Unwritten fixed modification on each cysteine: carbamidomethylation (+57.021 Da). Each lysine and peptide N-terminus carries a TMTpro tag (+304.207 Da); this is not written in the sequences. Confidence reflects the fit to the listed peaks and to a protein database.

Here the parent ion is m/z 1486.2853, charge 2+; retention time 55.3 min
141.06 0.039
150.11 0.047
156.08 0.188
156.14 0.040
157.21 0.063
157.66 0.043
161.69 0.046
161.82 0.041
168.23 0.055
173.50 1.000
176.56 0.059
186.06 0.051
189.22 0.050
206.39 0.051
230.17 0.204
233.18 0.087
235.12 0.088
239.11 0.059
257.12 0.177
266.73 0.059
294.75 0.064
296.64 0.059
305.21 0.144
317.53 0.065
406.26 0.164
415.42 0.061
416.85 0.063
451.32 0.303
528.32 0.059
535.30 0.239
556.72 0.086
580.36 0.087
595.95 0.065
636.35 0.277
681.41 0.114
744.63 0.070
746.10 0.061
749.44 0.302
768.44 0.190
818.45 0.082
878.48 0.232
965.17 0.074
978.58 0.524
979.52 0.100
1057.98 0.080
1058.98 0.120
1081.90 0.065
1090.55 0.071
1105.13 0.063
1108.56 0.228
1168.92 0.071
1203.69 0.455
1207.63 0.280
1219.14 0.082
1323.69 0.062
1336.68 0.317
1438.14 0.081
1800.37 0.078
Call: TETIETEVEPTPHPQPLSTEK 0.99
Elemental formula: C118[13C]14H213N27[15N]4O45 | Precursor mass error: -4.1 ppm | Matched intensity: 54% | Bonds covered: 15 of 20 | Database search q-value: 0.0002 | Measured neutral mass: 2970.556 Da | Order not shown by the fragments: P10-H13, P14-Q15, P16-L17
Peaks accounted for:
451.32: y1 +K
580.36: y2 +E
681.41: y3 +T
768.44: y4 +S
978.58: y6 +PL
1203.69: y8 +PQ
818.45: y12++
1219.14: y19++
406.26: b1 +T
535.30: b2 +E
636.35: b3 +T
749.44: b4 +I
878.48: b5 +E
979.52: b6 +T
1108.56: b7 +E
1207.63: b8 +V
1336.68: b9 +E
1090.55: b7-H2O
235.12: internal-PH
305.21: tag ion

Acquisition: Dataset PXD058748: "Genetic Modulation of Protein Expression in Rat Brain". Biological source: Rattus norvegicus. The sample: material: whole brain. For digestion, trypsin was used. The measurements used Orbitrap Fusion as the mass spectrometer and HCD for fragmentation.